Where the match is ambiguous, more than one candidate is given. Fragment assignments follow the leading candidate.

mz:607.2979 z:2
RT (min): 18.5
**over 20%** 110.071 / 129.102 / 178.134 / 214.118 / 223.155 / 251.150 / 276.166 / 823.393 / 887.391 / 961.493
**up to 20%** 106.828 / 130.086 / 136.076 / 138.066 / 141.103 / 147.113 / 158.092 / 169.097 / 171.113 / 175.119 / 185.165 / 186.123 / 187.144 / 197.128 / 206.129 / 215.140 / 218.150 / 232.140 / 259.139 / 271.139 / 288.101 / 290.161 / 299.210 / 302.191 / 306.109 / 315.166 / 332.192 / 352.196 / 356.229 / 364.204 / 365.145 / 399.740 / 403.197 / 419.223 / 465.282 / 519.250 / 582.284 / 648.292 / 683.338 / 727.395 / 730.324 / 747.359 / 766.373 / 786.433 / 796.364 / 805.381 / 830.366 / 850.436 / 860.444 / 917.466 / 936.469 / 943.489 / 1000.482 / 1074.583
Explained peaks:
- y(1), 147.113
- y(2), 218.150
- y(3), 332.192
- y(4), 419.223
- y(5), 582.284
- y(6), 683.338
- y(7), 830.366
- y(8), 887.391
- y(9), 1000.482
- b(3), 214.118
- y(1)-H2O, 129.102
- y(1)-NH3, 130.086
- y(3)-NH3, 315.166
- y(7)-CH4SO, 766.373
- y(8)-CH4SO, 823.393
- a(3), 186.123
- internal GM(ox)T-H2O, 288.101
- internal GM(ox)T, 306.109
- internal YSN, 365.145
- imm Y, 136.076
Match: GGVIGM(ox)TYSNAK
How sure: 0.99
Molecular formula: C51H84N14O18S; Calculated monoisotopic mass: 1212.5809 Da; Bonds covered: 9 of 11; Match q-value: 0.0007; Protein match: 3-oxoacyl-[acyl-carrier-protein] reductase (FABG, B7G1R8); Neutral mass: 1212.581 Da; Residues whose order the peaks leave open: G1-V3

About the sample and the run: Sample from Phaeodactylum tricornutum. Conditions of this sample: strain: Pt1 CCMP2561; material: cells; time: 7 days. Proteins were cut into peptides with trypsin. Note that the data were acquired on Q Exactive HF with HCD fragmentation.